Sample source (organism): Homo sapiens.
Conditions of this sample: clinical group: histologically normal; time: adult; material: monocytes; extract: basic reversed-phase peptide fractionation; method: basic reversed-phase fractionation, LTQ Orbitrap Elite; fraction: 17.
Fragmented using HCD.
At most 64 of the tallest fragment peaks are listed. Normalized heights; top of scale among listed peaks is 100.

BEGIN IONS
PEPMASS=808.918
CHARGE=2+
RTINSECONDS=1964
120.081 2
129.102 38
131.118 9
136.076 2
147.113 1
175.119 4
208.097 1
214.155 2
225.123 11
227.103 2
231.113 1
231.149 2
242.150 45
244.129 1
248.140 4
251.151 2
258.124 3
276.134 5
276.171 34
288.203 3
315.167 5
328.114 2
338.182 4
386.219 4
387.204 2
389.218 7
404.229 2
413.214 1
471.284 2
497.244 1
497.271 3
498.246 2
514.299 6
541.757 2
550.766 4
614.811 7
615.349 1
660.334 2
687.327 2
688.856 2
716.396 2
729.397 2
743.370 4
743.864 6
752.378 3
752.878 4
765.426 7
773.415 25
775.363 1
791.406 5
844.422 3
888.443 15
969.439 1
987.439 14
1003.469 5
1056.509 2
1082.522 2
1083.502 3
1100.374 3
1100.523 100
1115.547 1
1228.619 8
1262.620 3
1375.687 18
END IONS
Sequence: IQFKPDDGTTPERI - confident
Formula: C71H113N19O24 | Share of listed intensity explained: 72% | Protein: Far upstream element-binding protein 1 (FUBP1, Q96AE4) | Taxon: Homo sapiens | Observed mass: 1615.821 Da
Marked peaks: imm(F) = 120.081, a2 = 214.155, b2-NH3 = 225.123, internal-PE = 227.103, b2 = 242.150, internal-QF-CO = 248.140, internal-QF = 276.134, internal-FK = 276.171, y2 = 288.203, internal-PDD = 328.114, b3 = 389.218, internal-QFK = 404.229, y4-NH3 = 497.271, y4 = 514.299, y10-H2O++ = 541.757, y10++ = 550.766, y11++ = 614.811, y5 = 615.349, y6 = 716.396, b6 = 729.397, b13++ = 743.370, y13-NH3++ = 743.864, y13++ = 752.378, y13++ iso1 = 752.878, y7 = 773.415, b7 = 844.422, y8 = 888.443, y9 = 1003.469, y10-H2O = 1082.522, y10-NH3 = 1083.502, y10 = 1100.523, y11 = 1228.619, y12 = 1375.687